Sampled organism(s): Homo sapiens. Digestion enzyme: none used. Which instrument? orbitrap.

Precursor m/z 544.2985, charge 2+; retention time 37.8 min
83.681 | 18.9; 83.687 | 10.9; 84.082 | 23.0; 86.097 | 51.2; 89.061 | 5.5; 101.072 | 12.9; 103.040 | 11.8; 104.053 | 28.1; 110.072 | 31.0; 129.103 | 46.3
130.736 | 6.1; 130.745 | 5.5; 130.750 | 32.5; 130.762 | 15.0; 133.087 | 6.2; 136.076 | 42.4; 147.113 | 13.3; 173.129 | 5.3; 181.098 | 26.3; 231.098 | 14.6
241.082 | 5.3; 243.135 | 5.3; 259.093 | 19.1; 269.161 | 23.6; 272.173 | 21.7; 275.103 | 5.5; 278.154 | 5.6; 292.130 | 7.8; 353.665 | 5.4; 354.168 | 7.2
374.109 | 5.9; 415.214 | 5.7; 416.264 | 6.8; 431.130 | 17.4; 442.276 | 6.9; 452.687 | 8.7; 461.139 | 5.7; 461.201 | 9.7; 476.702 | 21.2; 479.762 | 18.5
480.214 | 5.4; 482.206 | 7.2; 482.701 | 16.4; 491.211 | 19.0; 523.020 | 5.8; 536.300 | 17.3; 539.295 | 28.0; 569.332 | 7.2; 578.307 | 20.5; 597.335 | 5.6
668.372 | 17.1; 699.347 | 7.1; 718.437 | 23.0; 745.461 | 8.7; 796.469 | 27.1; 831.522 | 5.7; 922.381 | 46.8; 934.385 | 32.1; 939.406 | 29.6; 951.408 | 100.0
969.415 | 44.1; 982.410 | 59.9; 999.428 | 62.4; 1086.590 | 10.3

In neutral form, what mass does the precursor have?
Using (m/z − 1.00728) × 2, the mass is 1086.582 Da.

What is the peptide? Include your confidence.
1. YQKALQSHL	95%

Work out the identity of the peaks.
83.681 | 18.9 [unassigned]; 83.687 | 10.9 [unassigned]; 84.082 | 23.0 [imm(K-17)]; 86.097 | 51.2 [imm(L/I)]; 89.061 | 5.5 [unassigned]; 101.072 | 12.9 [imm(Q)]; 103.040 | 11.8 [unassigned]; 104.053 | 28.1 [unassigned]; 110.072 | 31.0 [imm(H)]; 129.103 | 46.3 [unassigned]
130.736 | 6.1 [unassigned]; 130.745 | 5.5 [unassigned]; 130.750 | 32.5 [unassigned]; 130.762 | 15.0 [unassigned]; 133.087 | 6.2 [unassigned]; 136.076 | 42.4 [imm(Y)]; 147.113 | 13.3 [unassigned]; 173.129 | 5.3 [unassigned]; 181.098 | 26.3 [unassigned]; 231.098 | 14.6 [unassigned]
241.082 | 5.3 [unassigned]; 243.135 | 5.3 [unassigned]; 259.093 | 19.1 [unassigned]; 269.161 | 23.6 [y2]; 272.173 | 21.7 [unassigned]; 275.103 | 5.5 [b2-17]; 278.154 | 5.6 [unassigned]; 292.130 | 7.8 [b2]; 353.665 | 5.4 [unassigned]; 354.168 | 7.2 [unassigned]
374.109 | 5.9 [unassigned]; 415.214 | 5.7 [unassigned]; 416.264 | 6.8 [unassigned]; 431.130 | 17.4 [unassigned]; 442.276 | 6.9 [unassigned]; 452.687 | 8.7 [unassigned]; 461.139 | 5.7 [unassigned]; 461.201 | 9.7 [unassigned]; 476.702 | 21.2 [unassigned]; 479.762 | 18.5 [unassigned]
480.214 | 5.4 [unassigned]; 482.206 | 7.2 [unassigned]; 482.701 | 16.4 [unassigned]; 491.211 | 19.0 [unassigned]; 523.020 | 5.8 [unassigned]; 536.300 | 17.3 [unassigned]; 539.295 | 28.0 [unassigned]; 569.332 | 7.2 [unassigned]; 578.307 | 20.5 [unassigned]; 597.335 | 5.6 [y5]
668.372 | 17.1 [y6]; 699.347 | 7.1 [unassigned]; 718.437 | 23.0 [unassigned]; 745.461 | 8.7 [unassigned]; 796.469 | 27.1 [y7]; 831.522 | 5.7 [unassigned]; 922.381 | 46.8 [unassigned]; 934.385 | 32.1 [unassigned]; 939.406 | 29.6 [unassigned]; 951.408 | 100.0 [unassigned]
969.415 | 44.1 [unassigned]; 982.410 | 59.9 [unassigned]; 999.428 | 62.4 [unassigned]; 1086.590 | 10.3 [unassigned]

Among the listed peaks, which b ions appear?
b2.

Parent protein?
CLIP-associating protein 1 (CLASP1, Q7Z460), residues 532 to 540.